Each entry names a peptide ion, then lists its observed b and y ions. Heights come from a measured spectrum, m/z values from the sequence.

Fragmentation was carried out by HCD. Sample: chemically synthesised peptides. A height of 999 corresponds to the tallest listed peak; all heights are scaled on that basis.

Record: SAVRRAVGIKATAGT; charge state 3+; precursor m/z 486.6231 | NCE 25
641.384 999 "b6"; 641.391 999 "b13++"; 669.902 844 "b14++"; 555.349 451 "b11++"; 605.873 406 "b12++";
120.066 356 "y1"; 159.076 310 "b2"; 519.830 277 "b10++"; 177.087 276 "y2"; 455.783 107 "b9++";
285.677 53 "b5++"; 349.172 49 "y4"; 718.409 49 "y8"; 661.388 48 "y7"

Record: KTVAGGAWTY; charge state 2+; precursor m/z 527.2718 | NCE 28
182.081 999 "y1"; 771.415 869 "b8"; 872.462 848 "b9"; 283.129 717 "y2"; 585.336 348 "b7";
436.735 114 "b9++"; 400.255 85 "b4"; 386.211 77 "b8++"; 329.218 56 "b3"; 469.208 51 "y3";
514.298 50 "b6"; 457.277 28 "b5"; 230.150 27 "b2"; 824.394 9 "y8"

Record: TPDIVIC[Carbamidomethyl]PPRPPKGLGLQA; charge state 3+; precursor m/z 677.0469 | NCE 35
314.135 999 "b3"; 1230.732 765 "y12"; 615.870 603 "y12++"; 199.108 394 "b2"; 695.885 318 "y13++";
427.219 311 "b4"; 218.114 257 "y2"; 1390.762 238 "y13"; 752.427 235 "y14++"; 801.961 231 "y15++";
880.525 187 "y9"; 526.287 146 "b5"; 1133.679 140 "y11"; 858.503 99 "y16++"; 1503.846 98 "y14";
916.017 53 "y17++"; 558.325 49 "y6"; 331.198 48 "y3"; 639.371 44 "b6"

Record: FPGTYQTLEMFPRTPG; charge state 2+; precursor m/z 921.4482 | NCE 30
527.294 999 "y5"; 847.914 807 "y15++"; 1148.577 788 "y10"; 934.445 659 "y8"; 674.362 658 "y6";
805.403 539 "y7"; 1276.635 515 "y11"; 1047.529 442 "y9"; 1439.699 402 "y12"; 403.198 297 "b4";
1597.768 256 "y14"; 173.092 207 "y2"; 245.128 167 "b2"; 1168.534 160 "b10"; 566.261 149 "b5";
302.150 136 "b3"; 694.320 129 "b6"; 1315.603 109 "b11"; 908.451 106 "b8"; 835.406 104 "b14++";
784.882 90 "b13++"

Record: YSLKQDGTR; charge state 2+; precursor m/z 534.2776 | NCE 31
576.274 999 "y5"; 452.746 727 "y8++"; 704.369 699 "y6"; 333.188 498 "y3"; 409.230 495 "y7++";
817.453 358 "y7"; 352.688 299 "y6++"; 448.215 275 "y4"; 251.103 246 "b2"; 904.485 182 "y8";
735.367 122 "b6"; 175.119 98 "y1"; 620.340 51 "b5"; 276.167 22 "y2"; 492.282 20 "b4";
893.436 19 "b8"